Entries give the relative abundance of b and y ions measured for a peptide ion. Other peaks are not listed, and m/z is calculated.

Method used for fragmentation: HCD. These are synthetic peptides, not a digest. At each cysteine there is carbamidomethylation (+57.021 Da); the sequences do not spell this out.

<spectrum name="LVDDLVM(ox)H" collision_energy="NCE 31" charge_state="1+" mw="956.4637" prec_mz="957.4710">
<ions>
<peak peak_mz="156.077" ab="54.0" ann="y1"/>
<peak peak_mz="213.160" ab="23.0" ann="b2"/>
<peak peak_mz="303.112" ab="100.0" ann="y2"/>
<peak peak_mz="328.187" ab="15.0" ann="b3"/>
<peak peak_mz="402.181" ab="26.0" ann="y3"/>
<peak peak_mz="443.214" ab="85.0" ann="b4"/>
<peak peak_mz="515.265" ab="16.0" ann="y4"/>
<peak peak_mz="556.298" ab="59.0" ann="b5"/>
<peak peak_mz="630.292" ab="12.0" ann="y5"/>
<peak peak_mz="655.366" ab="25.0" ann="b6"/>
</ions>
</spectrum>

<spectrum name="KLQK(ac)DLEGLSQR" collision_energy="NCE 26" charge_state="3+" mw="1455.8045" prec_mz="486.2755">
<ions>
<peak peak_mz="175.119" ab="4.0" ann="y1"/>
<peak peak_mz="195.608" ab="2.0" ann="y3++"/>
<peak peak_mz="242.186" ab="2.0" ann="b2"/>
<peak peak_mz="252.150" ab="3.0" ann="y4++"/>
<peak peak_mz="270.679" ab="3.0" ann="b4++"/>
<peak peak_mz="280.661" ab="2.0" ann="y5++"/>
<peak peak_mz="303.178" ab="7.0" ann="y2"/>
<peak peak_mz="328.192" ab="18.0" ann="b5++"/>
<peak peak_mz="370.245" ab="7.0" ann="b3"/>
<peak peak_mz="384.734" ab="3.0" ann="b6++"/>
<peak peak_mz="390.210" ab="57.0" ann="y3"/>
<peak peak_mz="449.256" ab="3.0" ann="b7++"/>
<peak peak_mz="477.766" ab="4.0" ann="b8++"/>
<peak peak_mz="503.294" ab="14.0" ann="y4"/>
<peak peak_mz="540.350" ab="7.0" ann="b4"/>
<peak peak_mz="544.291" ab="2.0" ann="y9++"/>
<peak peak_mz="560.315" ab="100.0" ann="y5"/>
<peak peak_mz="655.377" ab="71.0" ann="b5"/>
<peak peak_mz="689.358" ab="39.0" ann="y6"/>
<peak peak_mz="768.461" ab="33.0" ann="b6"/>
<peak peak_mz="802.442" ab="3.0" ann="y7"/>
<peak peak_mz="897.504" ab="8.0" ann="b7"/>
<peak peak_mz="954.525" ab="17.0" ann="b8"/>
</ions>
</spectrum>

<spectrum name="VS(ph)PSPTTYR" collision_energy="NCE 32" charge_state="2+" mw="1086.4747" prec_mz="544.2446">
<ions>
<peak peak_mz="175.119" ab="6.0" ann="y1"/>
<peak peak_mz="267.074" ab="13.0" ann="b2"/>
<peak peak_mz="319.169" ab="40.0" ann="y5++"/>
<peak peak_mz="338.182" ab="2.0" ann="y2"/>
<peak peak_mz="362.685" ab="1.0" ann="y6++"/>
<peak peak_mz="411.211" ab="13.0" ann="y7++"/>
<peak peak_mz="439.230" ab="6.0" ann="y3"/>
<peak peak_mz="540.278" ab="9.0" ann="y4"/>
<peak peak_mz="637.330" ab="100.0" ann="y5"/>
<peak peak_mz="724.362" ab="63.0" ann="y6"/>
<peak peak_mz="821.415" ab="47.0" ann="y7"/>
<peak peak_mz="988.414" ab="9.0" ann="y8"/>
</ions>
</spectrum>

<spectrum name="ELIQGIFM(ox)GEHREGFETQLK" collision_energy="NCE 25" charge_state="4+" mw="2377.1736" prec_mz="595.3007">
<ions>
<peak peak_mz="147.113" ab="5.0" ann="y1"/>
<peak peak_mz="243.134" ab="17.0" ann="b2"/>
<peak peak_mz="260.197" ab="2.0" ann="y2"/>
<peak peak_mz="356.218" ab="1.0" ann="b3"/>
<peak peak_mz="526.584" ab="3.0" ann="y13+++"/>
<peak peak_mz="575.607" ab="27.0" ann="y14+++"/>
<peak peak_mz="613.302" ab="6.0" ann="y15+++"/>
<peak peak_mz="622.823" ab="4.0" ann="y10++"/>
<peak peak_mz="632.309" ab="100.0" ann="y16+++"/>
<peak peak_mz="654.382" ab="1.0" ann="b6"/>
<peak peak_mz="674.995" ab="59.0" ann="y17+++"/>
<peak peak_mz="707.002" ab="1.0" ann="b18+++"/>
<peak peak_mz="712.690" ab="29.0" ann="y18+++"/>
<peak peak_mz="715.855" ab="7.0" ann="y12++"/>
<peak peak_mz="750.384" ab="2.0" ann="y19+++"/>
<peak peak_mz="789.372" ab="5.0" ann="y13++"/>
<peak peak_mz="862.907" ab="10.0" ann="y14++"/>
<peak peak_mz="919.449" ab="2.0" ann="y15++"/>
<peak peak_mz="947.959" ab="9.0" ann="y16++"/>
</ions>
</spectrum>

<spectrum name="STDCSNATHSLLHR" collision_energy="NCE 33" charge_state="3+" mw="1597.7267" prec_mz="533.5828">
<ions>
<peak peak_mz="175.119" ab="19.0" ann="y1"/>
<peak peak_mz="189.087" ab="34.0" ann="b2"/>
<peak peak_mz="304.114" ab="4.0" ann="b3"/>
<peak peak_mz="312.178" ab="12.0" ann="y2"/>
<peak peak_mz="381.722" ab="10.0" ann="y6++"/>
<peak peak_mz="425.262" ab="13.0" ann="y3"/>
<peak peak_mz="432.246" ab="7.0" ann="y7++"/>
<peak peak_mz="467.764" ab="7.0" ann="y8++"/>
<peak peak_mz="524.786" ab="14.0" ann="y9++"/>
<peak peak_mz="538.346" ab="9.0" ann="y4"/>
<peak peak_mz="568.302" ab="45.0" ann="y10++"/>
<peak peak_mz="625.378" ab="28.0" ann="y5"/>
<peak peak_mz="648.317" ab="55.0" ann="y11++"/>
<peak peak_mz="705.831" ab="100.0" ann="y12++"/>
<peak peak_mz="756.355" ab="6.0" ann="y13++"/>
<peak peak_mz="762.437" ab="20.0" ann="y6"/>
<peak peak_mz="863.485" ab="13.0" ann="y7"/>
<peak peak_mz="934.522" ab="6.0" ann="y8"/>
<peak peak_mz="1048.565" ab="4.0" ann="y9"/>
<peak peak_mz="1135.597" ab="4.0" ann="y10"/>
</ions>
</spectrum>

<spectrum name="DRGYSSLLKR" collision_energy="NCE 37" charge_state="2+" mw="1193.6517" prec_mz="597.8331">
<ions>
<peak peak_mz="175.119" ab="81.5" ann="y1"/>
<peak peak_mz="272.135" ab="13.0" ann="b2"/>
<peak peak_mz="303.214" ab="5.6" ann="y2"/>
<peak peak_mz="416.298" ab="5.6" ann="y3"/>
<peak peak_mz="462.269" ab="3.7" ann="y8++"/>
<peak peak_mz="529.382" ab="3.7" ann="y4"/>
<peak peak_mz="540.320" ab="100.0" ann="y9++"/>
<peak peak_mz="616.414" ab="7.4" ann="y5"/>
<peak peak_mz="666.284" ab="7.4" ann="b6"/>
<peak peak_mz="703.446" ab="18.5" ann="y6"/>
<peak peak_mz="779.368" ab="13.0" ann="b7"/>
<peak peak_mz="866.509" ab="5.6" ann="y7"/>
<peak peak_mz="892.452" ab="13.0" ann="b8"/>
<peak peak_mz="923.531" ab="27.8" ann="y8"/>
<peak peak_mz="1020.547" ab="20.4" ann="b9"/>
</ions>
</spectrum>